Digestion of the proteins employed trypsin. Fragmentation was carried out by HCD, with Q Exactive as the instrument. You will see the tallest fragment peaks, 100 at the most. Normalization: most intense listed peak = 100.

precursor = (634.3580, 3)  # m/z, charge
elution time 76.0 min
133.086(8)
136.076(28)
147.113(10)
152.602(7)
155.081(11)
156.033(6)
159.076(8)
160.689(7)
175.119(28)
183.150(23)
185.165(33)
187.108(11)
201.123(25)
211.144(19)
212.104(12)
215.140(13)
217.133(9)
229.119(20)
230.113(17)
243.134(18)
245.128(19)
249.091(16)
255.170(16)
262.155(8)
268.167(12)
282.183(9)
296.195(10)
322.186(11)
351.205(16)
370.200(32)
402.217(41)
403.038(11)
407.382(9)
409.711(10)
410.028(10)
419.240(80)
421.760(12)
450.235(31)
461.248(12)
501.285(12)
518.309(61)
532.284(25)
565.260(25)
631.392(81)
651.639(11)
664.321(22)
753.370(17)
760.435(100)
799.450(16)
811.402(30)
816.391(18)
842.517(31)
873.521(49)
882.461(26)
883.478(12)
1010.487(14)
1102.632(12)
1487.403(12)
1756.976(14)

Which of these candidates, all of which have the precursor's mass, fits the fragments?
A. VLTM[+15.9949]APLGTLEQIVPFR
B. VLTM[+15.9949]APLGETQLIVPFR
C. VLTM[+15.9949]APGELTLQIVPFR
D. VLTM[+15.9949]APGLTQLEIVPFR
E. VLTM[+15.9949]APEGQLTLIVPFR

D, which is VLTM[+15.9949]APGLTQLEIVPFR.

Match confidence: secure
Ions assigned:
y6	760.435
y5	631.392
y3	419.240
y4	518.309
y7	873.521
y3-NH3	402.217
a2	185.165
y1	175.119
b9-H2O	882.461
b5	532.284
internal PF	245.128
internal LE	243.134
internal TQ	230.113
internal TM[+15.9949]	249.091
b8	799.450
internal LT	215.140
internal TQ-H2O	212.104
y8^2	501.285
y9	1102.632
b4	461.248
internal PGL	268.167
y2	322.186
internal PG	155.081
b3-H2O	296.195
internal PF-CO	217.133